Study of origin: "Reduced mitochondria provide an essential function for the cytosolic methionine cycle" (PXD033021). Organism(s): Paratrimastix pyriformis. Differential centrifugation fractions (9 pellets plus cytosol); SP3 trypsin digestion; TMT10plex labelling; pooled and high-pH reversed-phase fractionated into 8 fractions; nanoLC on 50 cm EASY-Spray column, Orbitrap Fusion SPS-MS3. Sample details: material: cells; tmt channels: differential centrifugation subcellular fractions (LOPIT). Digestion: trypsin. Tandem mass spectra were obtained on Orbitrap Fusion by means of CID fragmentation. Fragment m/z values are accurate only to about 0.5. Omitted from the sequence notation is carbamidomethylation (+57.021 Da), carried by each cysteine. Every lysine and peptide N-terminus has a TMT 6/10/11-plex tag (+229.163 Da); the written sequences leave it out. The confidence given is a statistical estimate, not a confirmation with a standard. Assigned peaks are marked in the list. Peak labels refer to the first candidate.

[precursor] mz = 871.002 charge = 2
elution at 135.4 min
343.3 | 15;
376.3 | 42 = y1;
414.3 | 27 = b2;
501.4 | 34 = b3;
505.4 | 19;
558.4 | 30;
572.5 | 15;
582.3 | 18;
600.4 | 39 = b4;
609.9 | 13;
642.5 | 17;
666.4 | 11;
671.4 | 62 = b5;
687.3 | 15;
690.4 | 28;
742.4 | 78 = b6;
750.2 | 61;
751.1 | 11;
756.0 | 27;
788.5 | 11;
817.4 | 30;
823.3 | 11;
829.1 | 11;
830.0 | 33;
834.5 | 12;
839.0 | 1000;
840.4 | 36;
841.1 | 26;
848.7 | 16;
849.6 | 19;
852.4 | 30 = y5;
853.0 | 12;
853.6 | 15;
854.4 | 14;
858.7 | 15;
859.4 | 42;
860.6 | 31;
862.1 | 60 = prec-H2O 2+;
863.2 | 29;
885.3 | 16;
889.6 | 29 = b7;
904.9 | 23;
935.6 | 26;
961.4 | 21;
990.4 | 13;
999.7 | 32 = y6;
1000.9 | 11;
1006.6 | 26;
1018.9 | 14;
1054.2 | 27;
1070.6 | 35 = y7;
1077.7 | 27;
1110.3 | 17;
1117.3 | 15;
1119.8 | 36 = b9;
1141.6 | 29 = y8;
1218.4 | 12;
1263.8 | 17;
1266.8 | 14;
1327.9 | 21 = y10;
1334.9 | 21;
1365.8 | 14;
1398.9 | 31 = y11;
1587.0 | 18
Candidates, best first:
- IASVAAFTEM[Oxidation]VK	99%
Modified residues: oxidation on M10
Theoretical neutral mass: 1739.9897 Da
Share of listed intensity explained: 23%
Source protein: Large subunit ribosomal protein L38e (PAPYR_7711, A0ABQ8UC90)
Position in protein: 5-16
Protein's organism: Paratrimastix pyriformis
Observed mass: 1739.989 Da